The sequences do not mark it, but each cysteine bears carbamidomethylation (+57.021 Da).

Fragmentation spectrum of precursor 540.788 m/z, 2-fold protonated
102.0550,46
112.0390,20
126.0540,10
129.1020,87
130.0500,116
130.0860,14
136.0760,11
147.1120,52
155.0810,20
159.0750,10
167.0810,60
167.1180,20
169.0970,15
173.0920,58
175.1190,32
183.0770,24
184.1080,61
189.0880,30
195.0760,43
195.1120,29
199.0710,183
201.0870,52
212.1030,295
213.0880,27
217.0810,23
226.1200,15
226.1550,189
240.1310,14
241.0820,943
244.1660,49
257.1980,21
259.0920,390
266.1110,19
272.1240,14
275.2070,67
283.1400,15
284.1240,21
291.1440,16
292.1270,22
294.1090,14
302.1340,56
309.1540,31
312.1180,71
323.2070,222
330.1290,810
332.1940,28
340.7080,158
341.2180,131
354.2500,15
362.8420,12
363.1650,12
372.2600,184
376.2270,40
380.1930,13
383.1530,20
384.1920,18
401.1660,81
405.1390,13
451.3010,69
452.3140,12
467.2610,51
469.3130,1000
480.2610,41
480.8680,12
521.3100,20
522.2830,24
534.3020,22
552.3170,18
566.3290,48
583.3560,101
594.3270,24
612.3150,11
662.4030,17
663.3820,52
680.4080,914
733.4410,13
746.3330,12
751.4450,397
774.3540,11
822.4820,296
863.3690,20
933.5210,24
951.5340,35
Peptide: [Acetyl]-SEAAPNPPKK, probability 99%
Molecular formula: C47H77N13O16; Monoisotopic mass: 1079.5611 Da; Share of listed intensity explained: 87%; Bonds covered: 9 of 9; Species: Mytilus galloprovincialis; Precursor neutral mass: 1079.561 Da
Labelled peaks: 147.1120 = y1 | 275.2070 = y2 | 372.2600 = y3 | 469.3130 = y4 | 583.3560 = y5 | 680.4080 = y6 | 340.7080 = y6^2+ | 751.4450 = y7 | 376.2270 = y7^2+ | 822.4820 = y8 | 130.0500 = b1 | 259.0920 = b2 | 330.1290 = b3 | 401.1660 = b4 | 129.1020 = y1-H2O | 130.0860 = y1-NH3 | 257.1980 = y2-H2O | 354.2500 = y3-H2O | 451.3010 = y4-H2O | 566.3290 = y5-NH3 | 663.3820 = y6-NH3 | 332.1940 = y6-NH3^2+ | 933.5210 = y9-H2O | 467.2610 = y9-H2O^2+ | 241.0820 = b2-H2O | 312.1180 = b3-H2O | 383.1530 = b4-H2O | 102.0550 = a1 | 302.1340 = a3 | 167.1180 = internal-PP-CO | 169.0970 = internal-AP | 173.0920 = internal-EA-CO | 183.0770 = internal-EA-H2O | 184.1080 = internal-PN-CO | 195.1120 = internal-PP | 201.0870 = internal-EA | 212.1030 = internal-PN | 226.1550 = internal-PK | 272.1240 = internal-EAA | 283.1400 = internal-APN | 309.1540 = internal-PNP | 323.2070 = internal-PPK | 380.1930 = internal-APNP | 534.3020 = internal-PNPPK

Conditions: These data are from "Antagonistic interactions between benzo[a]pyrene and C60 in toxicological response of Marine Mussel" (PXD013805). The sample material stems from Mytilus galloprovincialis. Sample conditions: material: digestive gland. Enzyme: trypsin. The instrument was LTQ Orbitrap Velos.